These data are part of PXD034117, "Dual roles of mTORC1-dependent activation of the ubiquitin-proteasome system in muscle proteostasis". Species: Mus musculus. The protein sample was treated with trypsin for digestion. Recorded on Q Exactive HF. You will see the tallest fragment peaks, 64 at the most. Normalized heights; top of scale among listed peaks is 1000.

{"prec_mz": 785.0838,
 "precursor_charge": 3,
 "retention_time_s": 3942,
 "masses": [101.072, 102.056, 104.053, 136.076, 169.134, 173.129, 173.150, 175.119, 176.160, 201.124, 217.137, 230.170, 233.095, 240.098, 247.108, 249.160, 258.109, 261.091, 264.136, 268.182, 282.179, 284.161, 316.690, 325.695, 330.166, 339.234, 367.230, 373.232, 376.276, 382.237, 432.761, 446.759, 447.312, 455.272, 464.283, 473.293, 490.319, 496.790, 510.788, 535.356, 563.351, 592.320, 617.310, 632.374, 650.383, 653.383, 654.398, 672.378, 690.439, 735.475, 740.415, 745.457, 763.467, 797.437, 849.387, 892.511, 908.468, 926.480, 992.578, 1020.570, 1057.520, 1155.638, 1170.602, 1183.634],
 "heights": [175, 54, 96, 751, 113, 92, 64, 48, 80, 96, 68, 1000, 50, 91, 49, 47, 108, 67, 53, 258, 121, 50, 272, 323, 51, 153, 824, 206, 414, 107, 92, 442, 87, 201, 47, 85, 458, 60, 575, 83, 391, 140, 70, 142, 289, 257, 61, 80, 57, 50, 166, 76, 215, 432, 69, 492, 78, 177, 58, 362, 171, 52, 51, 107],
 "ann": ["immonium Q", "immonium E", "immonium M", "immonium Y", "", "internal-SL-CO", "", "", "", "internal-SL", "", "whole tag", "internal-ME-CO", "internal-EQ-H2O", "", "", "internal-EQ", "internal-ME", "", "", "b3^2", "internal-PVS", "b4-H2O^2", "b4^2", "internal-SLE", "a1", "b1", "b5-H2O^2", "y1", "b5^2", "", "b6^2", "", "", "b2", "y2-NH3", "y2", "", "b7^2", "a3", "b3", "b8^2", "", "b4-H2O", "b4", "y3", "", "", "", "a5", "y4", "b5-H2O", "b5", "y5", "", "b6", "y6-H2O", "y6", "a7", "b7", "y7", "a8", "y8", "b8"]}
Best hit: [+229.1629]-HPVSLEQYLMEGSYNK[+229.1629]
Probability correct: 99%
Competing matches: -
Modified residues: a TMT 6/10/11-plex tag on the N-terminus and a TMT 6/10/11-plex tag on K16 | Monoisotopic mass: 2352.2190 Da | Precursor error: +4.5 ppm | Matched intensity: 87% | Measured neutral mass: 2352.230 Da